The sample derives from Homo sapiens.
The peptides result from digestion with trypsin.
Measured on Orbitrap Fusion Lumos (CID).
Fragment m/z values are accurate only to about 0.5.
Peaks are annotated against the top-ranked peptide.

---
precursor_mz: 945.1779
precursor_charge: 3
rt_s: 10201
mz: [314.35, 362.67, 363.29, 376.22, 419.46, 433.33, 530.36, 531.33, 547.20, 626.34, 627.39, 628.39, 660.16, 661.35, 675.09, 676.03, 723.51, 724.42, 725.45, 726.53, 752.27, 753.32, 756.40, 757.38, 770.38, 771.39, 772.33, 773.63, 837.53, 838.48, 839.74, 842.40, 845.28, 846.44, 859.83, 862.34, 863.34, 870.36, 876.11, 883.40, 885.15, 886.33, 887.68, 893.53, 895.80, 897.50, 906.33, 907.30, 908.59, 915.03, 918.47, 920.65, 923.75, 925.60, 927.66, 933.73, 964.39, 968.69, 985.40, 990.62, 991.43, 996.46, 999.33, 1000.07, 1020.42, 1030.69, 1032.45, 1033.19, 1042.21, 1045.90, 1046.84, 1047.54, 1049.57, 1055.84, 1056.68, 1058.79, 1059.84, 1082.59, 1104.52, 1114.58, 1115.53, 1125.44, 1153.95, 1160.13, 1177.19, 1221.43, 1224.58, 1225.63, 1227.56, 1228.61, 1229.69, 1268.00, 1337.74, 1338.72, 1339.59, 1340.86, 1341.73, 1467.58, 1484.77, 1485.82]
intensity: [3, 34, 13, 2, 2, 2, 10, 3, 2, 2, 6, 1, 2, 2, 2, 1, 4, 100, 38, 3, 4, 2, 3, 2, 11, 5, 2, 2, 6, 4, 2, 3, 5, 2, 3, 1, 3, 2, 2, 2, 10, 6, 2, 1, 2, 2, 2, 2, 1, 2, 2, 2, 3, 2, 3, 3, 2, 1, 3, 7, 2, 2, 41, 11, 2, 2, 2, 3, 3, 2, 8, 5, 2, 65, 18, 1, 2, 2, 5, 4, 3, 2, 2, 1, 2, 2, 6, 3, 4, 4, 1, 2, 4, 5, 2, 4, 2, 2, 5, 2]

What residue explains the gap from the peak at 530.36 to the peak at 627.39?
They sit 97.03 apart, and that matches proline (P) (residue mass 97.05).

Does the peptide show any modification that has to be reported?
Reportable modification: yes; a TMT 6/10/11-plex tag on K25.

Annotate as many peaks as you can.
y5 724.42
b20(2+) 1055.84
b19(2+) 999.33
y5 isotope 725.45
y5(2+) 362.67
b8 770.38
b17(2+) 885.15
y3 530.36
b20-H2O(2+) 1046.84
y6 837.53
y4 627.39
b12 1224.58
b14 1484.77
b8-H2O 752.27
b13 1337.74
y6 isotope 838.48
b12 isotope 1225.63
y3 isotope 531.33
y4(2+) 314.35
b10 996.46
b14 isotope 1485.82
y4 isotope 628.39

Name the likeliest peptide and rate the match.
QEGLDGGLPEEVLFGNLDLLPPPGK[+229.1629] (prob. 99%)